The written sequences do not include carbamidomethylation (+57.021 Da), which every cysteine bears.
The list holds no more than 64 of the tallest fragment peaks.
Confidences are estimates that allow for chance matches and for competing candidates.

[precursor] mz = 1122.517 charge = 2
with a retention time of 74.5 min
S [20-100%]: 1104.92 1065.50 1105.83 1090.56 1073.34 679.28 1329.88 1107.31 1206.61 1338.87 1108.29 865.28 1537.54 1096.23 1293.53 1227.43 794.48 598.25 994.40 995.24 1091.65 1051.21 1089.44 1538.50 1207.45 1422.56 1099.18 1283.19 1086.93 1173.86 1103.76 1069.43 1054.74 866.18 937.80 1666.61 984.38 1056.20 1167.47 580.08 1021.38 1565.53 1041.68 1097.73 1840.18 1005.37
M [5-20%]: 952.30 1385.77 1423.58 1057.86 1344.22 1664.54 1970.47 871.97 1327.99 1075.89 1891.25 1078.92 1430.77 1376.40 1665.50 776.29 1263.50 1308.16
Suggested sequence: NYGEDKDESVIEADVEYLR, 99%
Mods: none; Molecular formula: C96H146N24O38; Cleavages seen: 12 of 18; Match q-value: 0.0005; Precursor neutral mass: 2243.019 Da; Order not shown by the fragments: G3-K6, E16-R19
Annotated peaks:
580.08,y4
679.28,y5
794.48,y6
865.28,y7
994.40,y8
1107.31,y9
1206.61,y10
1293.53,y11
1422.56,y12
1537.54,y13
984.38,y17++
1065.50,y18++
1565.53,b14
1664.54,b15
776.29,y6-H2O
1021.38,b9-NH3
866.18,y7 isotope
1108.29,y9 isotope
1207.45,y10 isotope
1423.58,y12 isotope
1538.50,y13 isotope
1665.50,b15 isotope

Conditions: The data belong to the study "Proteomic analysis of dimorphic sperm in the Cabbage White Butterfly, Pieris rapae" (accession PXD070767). The biological material was derived from Pieris rapae rapae. Proteins were subjected to digestion with trypsin. Acquisition details: instrument Orbitrap Fusion Lumos, fragmentation CID. Fragment tolerance: 0.5 m/z.